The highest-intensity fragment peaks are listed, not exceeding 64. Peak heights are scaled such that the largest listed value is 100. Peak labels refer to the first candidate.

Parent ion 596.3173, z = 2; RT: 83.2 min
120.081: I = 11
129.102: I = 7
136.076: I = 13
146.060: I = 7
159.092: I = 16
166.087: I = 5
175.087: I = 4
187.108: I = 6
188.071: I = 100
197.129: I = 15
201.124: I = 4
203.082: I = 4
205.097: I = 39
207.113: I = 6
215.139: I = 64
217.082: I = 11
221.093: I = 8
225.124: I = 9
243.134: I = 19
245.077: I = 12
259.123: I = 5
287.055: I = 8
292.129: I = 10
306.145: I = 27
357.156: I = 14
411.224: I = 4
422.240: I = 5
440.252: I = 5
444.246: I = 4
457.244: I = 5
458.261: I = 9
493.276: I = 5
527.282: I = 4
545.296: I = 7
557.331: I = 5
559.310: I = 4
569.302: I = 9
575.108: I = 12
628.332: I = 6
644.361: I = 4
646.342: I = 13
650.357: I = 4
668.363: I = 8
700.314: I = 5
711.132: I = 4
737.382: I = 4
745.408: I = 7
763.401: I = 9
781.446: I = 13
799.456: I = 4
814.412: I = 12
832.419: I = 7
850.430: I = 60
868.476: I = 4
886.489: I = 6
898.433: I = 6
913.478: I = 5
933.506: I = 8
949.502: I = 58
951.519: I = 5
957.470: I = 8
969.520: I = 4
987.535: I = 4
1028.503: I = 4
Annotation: y1 = 205.097, y2 = 306.145, y6 = 763.401, y7 = 850.430, y8 = 949.502, b2 = 243.134, b5 = 557.331, b7 = 799.456, b8 = 886.489, b9 = 987.535, y7-H2O = 832.419, b2-H2O = 225.124, b4-H2O = 411.224, b6-H2O = 668.363, b7-H2O = 781.446, b8-H2O = 868.476, b9-H2O = 969.520, a2 = 215.139, int VS = 187.108, int LS = 201.124, int VSKE = 444.246, int SKEL = 458.261, immonium W = 159.092
Leading candidate: ELVSKELSTW
Assignment confidence: firm
Mods: none
Calculated monoisotopic mass: 1190.6183 Da
Cleavages seen: 7 of 9
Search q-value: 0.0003
Source protein: Death-inducer obliterator 1 (DIDO1, Q9BTC0)
Protein positions: 761-770
Taxon: Homo sapiens
Measured neutral mass: 1190.620 Da
Residues the ladder does not order: E1-L2, E6-L7

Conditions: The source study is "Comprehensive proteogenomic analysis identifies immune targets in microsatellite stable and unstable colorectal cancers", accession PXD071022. Source organism: Homo sapiens. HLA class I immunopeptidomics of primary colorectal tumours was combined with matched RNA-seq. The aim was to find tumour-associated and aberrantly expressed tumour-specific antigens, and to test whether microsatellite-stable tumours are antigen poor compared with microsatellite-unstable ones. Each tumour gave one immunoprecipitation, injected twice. The analysis was done without digesting the sample with a protease. The mass spectrometer used for acquisition was Orbitrap Ascend.